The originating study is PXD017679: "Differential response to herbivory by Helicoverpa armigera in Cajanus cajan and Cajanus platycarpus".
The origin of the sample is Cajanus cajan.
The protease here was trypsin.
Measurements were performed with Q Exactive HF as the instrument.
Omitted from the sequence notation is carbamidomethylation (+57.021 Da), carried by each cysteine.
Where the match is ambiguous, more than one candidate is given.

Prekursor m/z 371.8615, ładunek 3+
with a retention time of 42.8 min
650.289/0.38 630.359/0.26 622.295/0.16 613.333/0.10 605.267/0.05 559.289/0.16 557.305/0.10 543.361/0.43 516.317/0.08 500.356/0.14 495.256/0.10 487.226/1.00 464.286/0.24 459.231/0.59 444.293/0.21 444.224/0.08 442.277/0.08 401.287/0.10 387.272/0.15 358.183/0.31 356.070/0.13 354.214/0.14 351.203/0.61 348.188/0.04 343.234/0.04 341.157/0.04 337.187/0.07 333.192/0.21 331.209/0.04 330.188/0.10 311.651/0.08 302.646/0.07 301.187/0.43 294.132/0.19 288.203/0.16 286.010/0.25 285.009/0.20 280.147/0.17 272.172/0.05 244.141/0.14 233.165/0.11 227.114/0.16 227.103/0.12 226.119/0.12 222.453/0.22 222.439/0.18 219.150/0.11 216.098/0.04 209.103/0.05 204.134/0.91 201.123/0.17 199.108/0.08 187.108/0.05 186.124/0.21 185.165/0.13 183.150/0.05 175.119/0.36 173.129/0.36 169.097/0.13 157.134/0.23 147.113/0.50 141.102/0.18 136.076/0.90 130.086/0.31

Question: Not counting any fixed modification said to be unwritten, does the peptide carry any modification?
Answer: No.

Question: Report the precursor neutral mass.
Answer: Taking the proton mass 1.00728 off the m/z and then multiplying by 3 gives 1112.563 Da.

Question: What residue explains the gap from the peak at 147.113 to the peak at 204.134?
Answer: The residue matching the gap of 57.021 is glycine (G), residue mass 57.021.

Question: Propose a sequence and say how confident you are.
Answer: SRNEYLFGK 0.99

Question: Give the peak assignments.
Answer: 487.226 b4, 204.134 y2, 136.076 imm(Y), 351.203 y3, 459.231 a4, 147.113 y1, 650.289 b5, 358.183 b3, 130.086 y1-NH3, 464.286 y4, 186.124 y2-H2O, 333.192 y3-H2O, 622.295 a5, 227.114 b2-NH3, 244.141 b2, 330.188 a3, 187.108 y2-NH3, 341.157 b3-NH3

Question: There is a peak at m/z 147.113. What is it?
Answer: You are looking at y1 at m/z 147.113, which corresponds to the last residue (K), charge 1+.

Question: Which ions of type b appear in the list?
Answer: b2, b3, b4 and b5.

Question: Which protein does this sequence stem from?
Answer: Xyloglucan endotransglucosylase/hydrolase (KK1_045221, A0A151QUG5), residues 59 to 67.